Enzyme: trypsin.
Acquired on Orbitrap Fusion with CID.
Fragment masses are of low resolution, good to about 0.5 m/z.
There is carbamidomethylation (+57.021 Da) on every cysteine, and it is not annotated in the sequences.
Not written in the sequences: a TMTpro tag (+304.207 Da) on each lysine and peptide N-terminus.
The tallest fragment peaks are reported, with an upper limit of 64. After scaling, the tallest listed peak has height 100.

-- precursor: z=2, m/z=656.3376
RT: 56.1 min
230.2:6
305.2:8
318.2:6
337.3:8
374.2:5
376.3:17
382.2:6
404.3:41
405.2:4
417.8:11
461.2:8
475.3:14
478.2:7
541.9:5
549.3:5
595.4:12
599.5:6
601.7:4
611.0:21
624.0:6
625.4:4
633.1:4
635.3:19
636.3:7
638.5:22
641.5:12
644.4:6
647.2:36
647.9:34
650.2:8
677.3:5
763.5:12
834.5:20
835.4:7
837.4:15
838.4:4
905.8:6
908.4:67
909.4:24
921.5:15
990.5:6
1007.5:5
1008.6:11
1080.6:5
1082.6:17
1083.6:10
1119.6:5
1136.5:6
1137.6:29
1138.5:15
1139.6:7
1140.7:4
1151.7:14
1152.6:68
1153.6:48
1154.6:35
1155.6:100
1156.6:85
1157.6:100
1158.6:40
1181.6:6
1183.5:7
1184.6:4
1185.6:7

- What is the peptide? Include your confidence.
  VACQASSER (prob. 99%)

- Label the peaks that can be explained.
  {"y3-NH3": 374.2, "a1": 376.3, "b1": 404.3, "b1 M+1": 405.2, "y4-NH3": 461.2, "b2": 475.3, "y4": 478.2, "y5": 549.3, "b3": 635.3, "b3 M+1": 636.3, "precursor-H2O++": 647.2, "y6": 677.3, "b4": 763.5, "b5": 834.5, "b5 M+1": 835.4, "y7": 837.4, "y7 M+1": 838.4, "y8": 908.4, "y8 M+1": 909.4, "b6": 921.5, "b7-H2O": 990.5, "b7": 1008.6, "b8-H2O": 1119.6, "b8": 1137.6, "b8 M+1": 1138.5}

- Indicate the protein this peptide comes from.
  Unconventional myosin-XIX (MYO19, Q96H55), residues 225 to 233.

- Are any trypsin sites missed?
  No.

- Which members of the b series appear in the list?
  b1, b2, b3, b4, b5, b6, b7 and b8.